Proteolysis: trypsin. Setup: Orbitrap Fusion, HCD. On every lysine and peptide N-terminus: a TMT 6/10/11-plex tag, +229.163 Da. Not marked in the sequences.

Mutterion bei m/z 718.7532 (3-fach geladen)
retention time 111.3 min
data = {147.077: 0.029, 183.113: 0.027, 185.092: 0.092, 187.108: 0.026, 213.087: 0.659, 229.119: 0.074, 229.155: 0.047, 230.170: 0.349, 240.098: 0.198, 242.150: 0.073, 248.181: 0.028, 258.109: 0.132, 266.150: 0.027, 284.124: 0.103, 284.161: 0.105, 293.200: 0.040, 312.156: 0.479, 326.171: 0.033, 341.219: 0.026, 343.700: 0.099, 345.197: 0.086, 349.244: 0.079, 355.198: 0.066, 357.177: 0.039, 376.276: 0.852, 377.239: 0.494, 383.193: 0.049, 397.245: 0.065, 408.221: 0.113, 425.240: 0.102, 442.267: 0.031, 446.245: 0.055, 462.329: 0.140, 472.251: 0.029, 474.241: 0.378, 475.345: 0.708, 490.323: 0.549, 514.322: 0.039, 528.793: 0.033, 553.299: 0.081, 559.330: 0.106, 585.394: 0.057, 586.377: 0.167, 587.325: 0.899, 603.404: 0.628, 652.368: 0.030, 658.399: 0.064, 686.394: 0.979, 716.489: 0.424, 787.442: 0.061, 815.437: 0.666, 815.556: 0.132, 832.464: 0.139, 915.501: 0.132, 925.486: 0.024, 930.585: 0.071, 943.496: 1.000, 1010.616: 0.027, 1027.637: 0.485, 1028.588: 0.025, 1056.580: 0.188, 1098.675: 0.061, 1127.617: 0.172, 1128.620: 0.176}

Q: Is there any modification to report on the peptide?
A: No, none.

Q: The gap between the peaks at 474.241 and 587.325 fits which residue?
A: The match is leucine or isoleucine (L/I): gap 113.084, residue mass 113.084.

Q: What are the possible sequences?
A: DEIVEQIAPDVLQVK
Confidence in the match: near certain

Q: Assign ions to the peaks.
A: 185.09 = int PD-CO, 213.09 = int PD, 229.12 = int VE, 230.17 = whole tag, 240.10 = int EQ-H2O, 242.15 = int QI, 258.11 = int EQ, 284.12 = int APD, 312.16 = int PDV, 341.22 = int VLQ, 345.20 = b1, 357.18 = int VEQ, 376.28 = y1, 383.19 = int APDV, 425.24 = int PDVL, 446.25 = a2, 474.24 = b2, 475.35 = y2, 514.32 = y7^2+, 553.30 = int PDVLQ, 559.33 = a3, 585.39 = y3-H2O, 586.38 = y3-NH3, 587.33 = b3, 603.40 = y3, 652.37 = int PDVLQV, 658.40 = a4, 686.39 = b4, 716.49 = y4, 787.44 = a5, 815.44 = b5, 815.56 = y5, 915.50 = a6, 925.49 = b6-H2O, 930.59 = y6, 943.50 = b6, 1010.62 = y7-NH3, 1027.64 = y7, 1028.59 = a7, 1056.58 = b7, 1098.68 = y8, 1127.62 = b8, 1128.62 = b8 isotope

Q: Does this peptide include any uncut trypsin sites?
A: No, none.

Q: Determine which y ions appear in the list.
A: y1, y2, y3, y4, y5, y6, y7 and y8.

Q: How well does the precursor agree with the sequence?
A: The calculated m/z equals 718.7523; accordingly, the error equals +1.3 ppm.